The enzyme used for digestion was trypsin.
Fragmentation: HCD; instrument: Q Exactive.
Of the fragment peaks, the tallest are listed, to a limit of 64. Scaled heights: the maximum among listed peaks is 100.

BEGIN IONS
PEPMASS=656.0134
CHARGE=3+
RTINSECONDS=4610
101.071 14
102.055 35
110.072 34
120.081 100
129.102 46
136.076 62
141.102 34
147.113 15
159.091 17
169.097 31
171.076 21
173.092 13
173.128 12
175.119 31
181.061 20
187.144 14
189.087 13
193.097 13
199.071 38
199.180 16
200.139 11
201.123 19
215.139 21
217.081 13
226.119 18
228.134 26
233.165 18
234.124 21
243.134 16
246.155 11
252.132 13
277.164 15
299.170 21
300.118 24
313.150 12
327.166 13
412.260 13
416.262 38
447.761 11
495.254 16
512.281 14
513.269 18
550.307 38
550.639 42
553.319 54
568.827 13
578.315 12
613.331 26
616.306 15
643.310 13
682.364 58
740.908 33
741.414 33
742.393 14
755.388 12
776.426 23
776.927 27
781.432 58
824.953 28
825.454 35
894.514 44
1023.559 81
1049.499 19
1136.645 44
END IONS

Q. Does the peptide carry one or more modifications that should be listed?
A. None to report.

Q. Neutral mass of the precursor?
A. 1965.018 Da, which is the difference m/z − 1.00728 multiplied by 3.

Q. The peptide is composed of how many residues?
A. The peptide is 19 residues long.

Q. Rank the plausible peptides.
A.
1. ESTPAGSSLIELVEHGIAR (0.99)

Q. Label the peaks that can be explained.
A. a1+ 102.055, Imm-H 110.072, internal-PA-CO 141.102, internal-PA 169.097, internal-SL-CO 173.128, y1+ 175.119, a2+ 189.087, b2-H2O+ 199.071, internal-SL 201.123, internal-IE-CO 215.139, b2+ 217.081, internal-PAG 226.119, internal-IE 243.134, y2+ 246.155, y5++ 277.164, b3-H2O+ 300.118, internal-PAGS 313.150, internal-TPAG 327.166, y4+ 416.262, y8++ 447.761, y9++ 512.281, internal-PAGSSL 513.269, y16+++ 550.307, y16+++ isotope 550.639, y5+ 553.319, y10++ 568.827, y6+ 682.364, y14++ 740.908, y14++ isotope 741.414, y15++ 776.426, y15++ isotope 776.927, y7+ 781.432, y16++ 824.953, y16++ isotope 825.454, y8+ 894.514, y9+ 1023.559, y10+ 1136.645